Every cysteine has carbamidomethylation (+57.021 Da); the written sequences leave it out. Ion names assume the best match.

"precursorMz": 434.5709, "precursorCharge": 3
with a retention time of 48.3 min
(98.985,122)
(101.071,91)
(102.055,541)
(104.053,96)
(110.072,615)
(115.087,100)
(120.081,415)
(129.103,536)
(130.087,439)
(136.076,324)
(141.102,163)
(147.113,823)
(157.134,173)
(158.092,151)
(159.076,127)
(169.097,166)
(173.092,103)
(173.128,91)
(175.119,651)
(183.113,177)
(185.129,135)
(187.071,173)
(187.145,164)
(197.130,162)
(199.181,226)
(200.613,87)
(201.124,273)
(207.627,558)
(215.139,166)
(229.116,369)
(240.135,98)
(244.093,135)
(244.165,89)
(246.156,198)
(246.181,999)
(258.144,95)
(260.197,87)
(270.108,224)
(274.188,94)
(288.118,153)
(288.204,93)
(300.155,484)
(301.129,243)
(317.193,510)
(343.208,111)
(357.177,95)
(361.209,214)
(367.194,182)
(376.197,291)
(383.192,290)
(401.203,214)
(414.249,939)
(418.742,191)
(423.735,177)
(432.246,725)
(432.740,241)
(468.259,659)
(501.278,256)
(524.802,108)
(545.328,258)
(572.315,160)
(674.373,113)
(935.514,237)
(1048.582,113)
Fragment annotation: y1 +K at 147.113, y2 +V at 246.181, y3 +D at 361.209, y4 +A at 432.246, y5 +L at 545.328, y6 +E at 674.373, b2 +LD at 229.116, b3 +A at 300.155, b4 +T at 401.203, y1-H2O at 129.103, y1-NH3 at 130.087, b4-H2O at 383.192, a2 at 201.124, int. DAT-H2O at 270.108, int. DAT at 288.118, int. LNE at 357.177, imm. E at 102.055
Ranking:
#1 LDATLNELADVK (prob. 99%)
PTMs: none
Elemental formula: C56H96N14O21
Calculated monoisotopic mass: 1300.6874 Da
Precursor error: +2.6 ppm
Matched intensity: 39%
Bonds covered: 9 of 11
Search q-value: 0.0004

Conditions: Proteins were cut into peptides with trypsin. MS2 fragmentation method: HCD.